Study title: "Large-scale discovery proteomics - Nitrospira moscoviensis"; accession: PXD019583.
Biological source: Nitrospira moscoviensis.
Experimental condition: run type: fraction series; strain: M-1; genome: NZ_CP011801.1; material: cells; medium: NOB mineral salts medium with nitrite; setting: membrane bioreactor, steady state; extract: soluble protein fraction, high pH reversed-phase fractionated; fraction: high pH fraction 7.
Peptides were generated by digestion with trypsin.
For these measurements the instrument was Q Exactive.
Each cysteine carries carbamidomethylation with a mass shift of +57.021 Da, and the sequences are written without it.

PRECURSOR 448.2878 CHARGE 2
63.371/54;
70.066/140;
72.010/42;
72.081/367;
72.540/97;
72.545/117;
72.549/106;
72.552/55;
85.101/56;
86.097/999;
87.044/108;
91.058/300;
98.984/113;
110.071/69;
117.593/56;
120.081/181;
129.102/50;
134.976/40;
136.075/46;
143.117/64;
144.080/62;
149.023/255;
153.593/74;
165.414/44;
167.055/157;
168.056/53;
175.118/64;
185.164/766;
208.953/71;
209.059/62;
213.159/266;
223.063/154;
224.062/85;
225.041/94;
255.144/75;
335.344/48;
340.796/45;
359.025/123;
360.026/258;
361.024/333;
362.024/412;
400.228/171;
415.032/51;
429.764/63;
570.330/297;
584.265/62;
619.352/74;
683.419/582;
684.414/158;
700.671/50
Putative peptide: LVLGLAGPR
ID confidence: 0.99
Chemical formula: C41H74N12O10 | Calculated monoisotopic mass: 894.5651 Da | Error: -4.5 ppm | Intensity explained: 46% | Bond coverage: 4 of 8 | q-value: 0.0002 | Order taken from the database: L1-V2, G4-L5, A6-P8
Assignments: 175.118 [y1]; 400.228 [y4]; 570.330 [y6]; 683.419 [y7]; 213.159 [b2]; 255.144 [y2-17]; 185.164 [a2]; 70.066 [Imm-P]; 72.081 [Imm-V]; 86.097 [Imm-L/I]